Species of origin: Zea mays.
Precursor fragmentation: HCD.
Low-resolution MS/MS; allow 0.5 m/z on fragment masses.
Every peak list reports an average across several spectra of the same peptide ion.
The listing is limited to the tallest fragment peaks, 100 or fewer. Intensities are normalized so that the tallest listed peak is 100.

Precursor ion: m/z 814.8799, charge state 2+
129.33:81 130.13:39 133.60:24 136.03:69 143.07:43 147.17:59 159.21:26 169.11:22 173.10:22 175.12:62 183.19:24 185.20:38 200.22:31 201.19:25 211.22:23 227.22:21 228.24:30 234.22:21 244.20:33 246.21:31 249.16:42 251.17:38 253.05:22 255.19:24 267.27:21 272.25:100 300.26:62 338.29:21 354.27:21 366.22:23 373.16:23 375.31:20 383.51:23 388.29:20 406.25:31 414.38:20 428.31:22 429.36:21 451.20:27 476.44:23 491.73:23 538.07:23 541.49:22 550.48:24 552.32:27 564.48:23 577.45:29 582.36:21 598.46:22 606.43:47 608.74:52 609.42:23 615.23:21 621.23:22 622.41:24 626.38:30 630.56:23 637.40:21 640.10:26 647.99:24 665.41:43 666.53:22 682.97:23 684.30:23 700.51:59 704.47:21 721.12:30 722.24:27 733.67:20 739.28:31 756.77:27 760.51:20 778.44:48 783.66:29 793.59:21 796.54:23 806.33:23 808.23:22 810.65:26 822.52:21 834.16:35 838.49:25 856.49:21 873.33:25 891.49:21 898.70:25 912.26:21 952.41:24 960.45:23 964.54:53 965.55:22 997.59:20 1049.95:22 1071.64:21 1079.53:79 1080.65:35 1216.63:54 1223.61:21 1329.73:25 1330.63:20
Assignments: y1 (147.17) | y2-H2O (228.24) | y2 (246.21) | a2 (272.25) | b2 (300.26) | y3-H2O (388.29) | y3 (406.25) | b4 (550.48) | y5 (606.43) | y10++ (608.74) | a5 (637.40) | b5 (665.41) | b5 isotope (666.53) | y7 (778.44) | y8 (964.54) | y8 isotope (965.55) | y9 (1079.53) | y9 isotope (1080.65) | y10 (1216.63) | b10 (1223.61) | y11 (1329.73) | y11 isotope (1330.63)
Assignment: WILHDWGDAEC(+57.02)VK [99%]
Modifications: carbamidomethylation on C11 | Formula: C74H105N19O21S | Matched intensity: 30% | Residues the ladder does not order: W1-I2, G7-D8, A9-E10